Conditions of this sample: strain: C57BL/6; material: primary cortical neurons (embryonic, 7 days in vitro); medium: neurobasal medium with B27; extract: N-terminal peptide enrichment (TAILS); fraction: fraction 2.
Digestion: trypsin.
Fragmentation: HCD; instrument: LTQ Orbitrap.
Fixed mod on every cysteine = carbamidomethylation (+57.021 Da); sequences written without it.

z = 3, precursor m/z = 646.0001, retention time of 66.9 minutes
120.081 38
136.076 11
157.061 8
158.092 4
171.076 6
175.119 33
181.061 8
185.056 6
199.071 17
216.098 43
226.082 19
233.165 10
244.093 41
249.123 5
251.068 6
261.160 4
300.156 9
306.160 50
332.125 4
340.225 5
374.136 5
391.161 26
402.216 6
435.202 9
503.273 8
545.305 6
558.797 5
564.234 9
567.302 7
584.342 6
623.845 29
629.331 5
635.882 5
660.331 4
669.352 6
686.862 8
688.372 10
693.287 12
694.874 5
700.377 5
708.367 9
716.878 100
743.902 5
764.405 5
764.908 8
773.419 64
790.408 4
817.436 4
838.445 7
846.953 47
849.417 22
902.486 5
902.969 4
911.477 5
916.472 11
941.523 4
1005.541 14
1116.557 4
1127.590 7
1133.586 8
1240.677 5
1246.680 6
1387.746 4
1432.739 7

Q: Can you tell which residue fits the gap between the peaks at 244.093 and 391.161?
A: The residue matching the gap of 147.068 is phenylalanine (F), residue mass 147.068.

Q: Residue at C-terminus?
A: The residue is arginine (R).

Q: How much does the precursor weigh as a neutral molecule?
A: By the relation M = (m/z − 1.00728) × 3, M is 1934.978 Da.

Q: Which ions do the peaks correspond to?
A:
716.88 → y11++
773.42 → y12++
306.16 → y2
846.95 → y13++
216.10 → a2
244.09 → b2
120.08 → imm. F
175.12 → y1
623.85 → y9++
391.16 → b3
849.42 → y6
226.08 → b2-H2O
1005.54 → y7
693.29 → y5
688.37 → y10++
233.17 → int(FL-CO)
300.16 → int(LGE)
708.37 → y11-NH3++
435.20 → y3
503.27 → y7++
764.91 → y12-NH3++
1432.74 → y11
567.30 → y8++
838.45 → y13-NH3++
1246.68 → y9
911.48 → y14++
374.14 → b3-NH3
158.09 → y1-NH3
261.16 → int(FL)
902.97 → y14-NH3++

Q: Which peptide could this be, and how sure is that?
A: NEFLGELQK(me2)K(me2)EEEMR (prob. 90%)

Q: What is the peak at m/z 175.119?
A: m/z 175.119 corresponds to y1, i.e. the last residue (R), charge 1+.

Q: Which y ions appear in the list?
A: y1, y2, y3, y5, y6, y7, y8, y9, y10, y11, y12, y13 and y14.

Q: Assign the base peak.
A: Peak m/z 716.878 -> y11++: the last 11 residues (GELQKKEEEMR), charge 2+.